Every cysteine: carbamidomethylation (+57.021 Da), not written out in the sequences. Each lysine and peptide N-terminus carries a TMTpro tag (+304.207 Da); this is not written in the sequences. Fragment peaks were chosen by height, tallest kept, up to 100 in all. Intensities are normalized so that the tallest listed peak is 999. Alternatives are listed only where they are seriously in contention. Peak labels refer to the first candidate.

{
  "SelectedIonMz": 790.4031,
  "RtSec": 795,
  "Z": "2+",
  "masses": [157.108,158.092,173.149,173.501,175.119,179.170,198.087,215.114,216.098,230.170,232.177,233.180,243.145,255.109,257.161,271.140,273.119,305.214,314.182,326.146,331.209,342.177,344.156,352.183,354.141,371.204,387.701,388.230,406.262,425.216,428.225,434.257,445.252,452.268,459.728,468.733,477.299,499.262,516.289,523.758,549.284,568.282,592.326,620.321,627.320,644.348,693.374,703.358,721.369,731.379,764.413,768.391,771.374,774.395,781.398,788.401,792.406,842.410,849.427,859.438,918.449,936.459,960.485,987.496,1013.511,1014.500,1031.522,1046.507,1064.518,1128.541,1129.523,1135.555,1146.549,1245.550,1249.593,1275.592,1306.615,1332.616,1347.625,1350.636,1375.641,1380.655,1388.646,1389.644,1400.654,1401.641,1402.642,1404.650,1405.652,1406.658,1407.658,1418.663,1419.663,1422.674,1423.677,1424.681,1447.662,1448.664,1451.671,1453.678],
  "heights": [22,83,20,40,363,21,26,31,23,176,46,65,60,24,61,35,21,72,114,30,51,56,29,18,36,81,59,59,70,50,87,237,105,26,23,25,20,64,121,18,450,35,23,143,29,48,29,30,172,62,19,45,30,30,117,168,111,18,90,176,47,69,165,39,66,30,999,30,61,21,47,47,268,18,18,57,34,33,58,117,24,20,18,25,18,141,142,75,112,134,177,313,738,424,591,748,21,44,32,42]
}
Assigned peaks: 175.119 (y1 +R) | 331.209 (y3 +GV) | 388.230 (y4 +G) | 445.252 (y5 +G) | 516.289 (y6 +A) | 644.348 (y7 +Q) | 731.379 (y8 +S) | 788.401 (y9 +G) | 859.438 (y10 +A) | 960.485 (y11 +T) | 1031.522 (y12 +A) | 1146.549 (y13 +D) | 434.257 (b1 +E) | 549.284 (b2 +D) | 620.321 (b3 +A) | 721.369 (b4 +T) | 792.406 (b5 +A) | 849.427 (b6 +G) | 936.459 (b7 +S) | 1064.518 (b8 +Q) | 1135.555 (b9 +A) | 1249.593 (b11 +GG) | 1306.615 (b12 +G) | 157.108 (y1-H2O) | 158.092 (y1-NH3) | 257.161 (y2-NH3) | 314.182 (y3-NH3) | 371.204 (y4-NH3) | 428.225 (y5-NH3) | 499.262 (y6-NH3) | 627.320 (y7-NH3) | 771.374 (y9-NH3) | 842.410 (y10-NH3) | 1013.511 (y12-H2O) | 1014.500 (y12-NH3) | 1128.541 (y13-H2O) | 1129.523 (y13-NH3) | 703.358 (b4-H2O) | 774.395 (b5-H2O) | 918.449 (b7-H2O) | 1046.507 (b8-H2O) | 406.262 (a1) | 592.326 (a3) | 693.374 (a4) | 764.413 (a5) | 781.398 (precursor-H2O++) | 198.087 (int SQ-H2O) | 216.098 (int SQ) | 255.109 (int GSQ-H2O) | 271.140 (int GGGV) | 273.119 (int GSQ) | 344.156 (int AGSQ) | 305.214 (tag ion)
Proposed peptide: EDATAGSQAGGGVR (0.99)
Chemical formula: C57[13C]7H107N19[15N]2O25; Calculated monoisotopic mass: 1578.7923 Da; Error: -0.4 ppm; Intensity explained: 52%; Bond coverage: 13 of 13; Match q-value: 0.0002; From protein: Solute carrier family 12 member 2 (Slc12a2, E9PTX9); Location: 40-53; Protein's organism: Rattus norvegicus; Precursor neutral mass: 1578.792 Da

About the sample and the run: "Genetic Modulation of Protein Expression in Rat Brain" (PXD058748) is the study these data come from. Sample from Rattus norvegicus. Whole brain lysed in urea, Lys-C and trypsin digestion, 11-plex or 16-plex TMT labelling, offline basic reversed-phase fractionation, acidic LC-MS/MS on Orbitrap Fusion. Sample details: material: whole brain. The peptides come from proteins digested with trypsin. Note that the data were acquired on Orbitrap Fusion with HCD fragmentation.